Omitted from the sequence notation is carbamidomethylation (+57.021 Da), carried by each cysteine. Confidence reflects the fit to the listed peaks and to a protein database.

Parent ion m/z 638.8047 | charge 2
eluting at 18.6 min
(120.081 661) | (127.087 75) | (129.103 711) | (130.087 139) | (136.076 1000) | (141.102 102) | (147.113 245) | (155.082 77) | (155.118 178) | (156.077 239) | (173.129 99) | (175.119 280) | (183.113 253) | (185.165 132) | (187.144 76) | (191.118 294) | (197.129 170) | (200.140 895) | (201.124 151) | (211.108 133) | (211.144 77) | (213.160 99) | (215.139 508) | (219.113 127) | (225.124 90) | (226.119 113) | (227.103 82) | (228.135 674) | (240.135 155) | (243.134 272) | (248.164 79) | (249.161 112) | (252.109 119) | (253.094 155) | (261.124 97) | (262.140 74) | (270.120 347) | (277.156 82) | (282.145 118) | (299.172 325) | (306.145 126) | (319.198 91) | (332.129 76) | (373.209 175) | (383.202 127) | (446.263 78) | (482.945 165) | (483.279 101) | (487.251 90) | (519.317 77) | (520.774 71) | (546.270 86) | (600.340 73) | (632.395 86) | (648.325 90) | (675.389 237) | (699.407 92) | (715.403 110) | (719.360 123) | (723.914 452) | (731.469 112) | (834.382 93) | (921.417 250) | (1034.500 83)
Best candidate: NLAMEATYINH
Estimated probability: 0.99
Other possibilities: -
Chemical formula: C55H85N15O18S
Theoretical neutral mass: 1275.5918 Da
Mass error: +2.4 ppm
Matched intensity: 34%
Bond coverage: 6 of 10
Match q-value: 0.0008
Protein: Eukaryotic translation initiation factor 3 subunit D (EIF3D, O15371)
Position in protein: 311-321
Taxon: Homo sapiens
Peptide ends: one end was not made by the enzyme
Interpreted peaks:
* 136.076 = immonium Y
* 156.077 = y1
* 200.140 = a2
* 211.108 = b2-17
* 228.135 = b2
* 252.109 = y2-18
* 253.094 = y2-17
* 270.120 = y2
* 282.145 = b3-17
* 299.172 = b3
* 332.129 = int AME
* 383.202 = y3
* 546.270 = y4

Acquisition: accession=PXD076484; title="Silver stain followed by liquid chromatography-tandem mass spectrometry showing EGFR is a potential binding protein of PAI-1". The sample was prepared from Homo sapiens. Sample conditions: strain: Panc-1; material: pancreatic ductal adenocarcinoma cells; treatment: pull-down with bait Flag-PAI-1; extract: anti-Flag immunoprecipitate. The proteins had been digested by trypsin. Fragmentation: HCD; instrument: Q Exactive Plus.